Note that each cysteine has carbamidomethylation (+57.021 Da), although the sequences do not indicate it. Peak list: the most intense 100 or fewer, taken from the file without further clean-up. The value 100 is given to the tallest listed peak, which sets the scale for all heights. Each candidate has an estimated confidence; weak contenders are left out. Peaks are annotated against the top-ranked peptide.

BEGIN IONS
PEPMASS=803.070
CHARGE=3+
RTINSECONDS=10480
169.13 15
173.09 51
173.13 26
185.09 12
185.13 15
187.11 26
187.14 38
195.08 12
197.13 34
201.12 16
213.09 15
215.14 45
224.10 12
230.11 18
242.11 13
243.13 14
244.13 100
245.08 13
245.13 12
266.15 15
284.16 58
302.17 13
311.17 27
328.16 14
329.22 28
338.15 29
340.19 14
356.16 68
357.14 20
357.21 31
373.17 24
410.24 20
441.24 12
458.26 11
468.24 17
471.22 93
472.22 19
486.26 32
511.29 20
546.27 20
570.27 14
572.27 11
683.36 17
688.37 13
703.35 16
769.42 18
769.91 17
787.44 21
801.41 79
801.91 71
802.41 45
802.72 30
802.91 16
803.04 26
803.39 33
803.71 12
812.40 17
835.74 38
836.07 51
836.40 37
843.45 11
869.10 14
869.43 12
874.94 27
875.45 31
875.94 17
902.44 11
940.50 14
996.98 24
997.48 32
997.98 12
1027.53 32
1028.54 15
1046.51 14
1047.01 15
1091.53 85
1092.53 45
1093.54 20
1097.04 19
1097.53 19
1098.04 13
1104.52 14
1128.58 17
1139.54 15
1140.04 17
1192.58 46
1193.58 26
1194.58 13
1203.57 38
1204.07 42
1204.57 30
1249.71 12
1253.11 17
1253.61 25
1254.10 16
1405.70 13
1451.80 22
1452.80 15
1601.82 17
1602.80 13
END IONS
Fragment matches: 187.14 a2+ | 197.13 b2-H2O+ | 215.14 b2+ | 284.16 b3-H2O+ | 302.17 b3+ | 311.17 internal-PVN | 373.17 internal-TPSS | 410.24 internal-PVNV | 511.29 internal-PVNVT | 546.27 y9++ | 683.36 y5+ | 703.35 y12++ | 769.42 y14-CH4SO++ | 769.91 y14-CH4SO++ isotope | 801.41 y14++ | 801.91 y14++ isotope | 802.41 y14++ 2nd isotope | 802.91 y14++ 3rd isotope | 843.45 y7-CH4SO+ | 874.94 y15++ | 875.45 y15++ isotope | 875.94 y15++ 2nd isotope | 996.98 y17++ | 997.48 y17++ isotope | 997.98 y17++ 2nd isotope | 1027.53 y9-CH4SO+ | 1028.54 y9-CH4SO+ isotope | 1091.53 y9+ | 1092.53 y9+ isotope | 1093.54 y9+ 2nd isotope | 1097.04 y19++ | 1097.53 y19++ isotope | 1098.04 y19++ 2nd isotope | 1128.58 y10-CH4SO+ | 1192.58 y10+ | 1193.58 y10+ isotope | 1194.58 y10+ 2nd isotope | 1405.70 y12+ | 1601.82 y14+
Ranking:
1. ITSIDEFPVNVTPSSHM[+15.9949]LFTR, 99%
Calculated monoisotopic mass: 2406.1889 Da; Intensity explained: 44%; Cleavages seen: 9 of 20; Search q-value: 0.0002; Precursor neutral mass: 2406.188 Da; Order not shown by the fragments: I1-T2, D5-E6, P8-V9, N10-V11, P13-H16, M17-R21

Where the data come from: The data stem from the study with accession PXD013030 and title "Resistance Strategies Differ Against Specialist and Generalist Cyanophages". Sample conditions: organism: Synechococcus; treatment: cyanophage infection. Peptides were generated by digestion with trypsin. MS/MS on Q Exactive, fragmentation by HCD.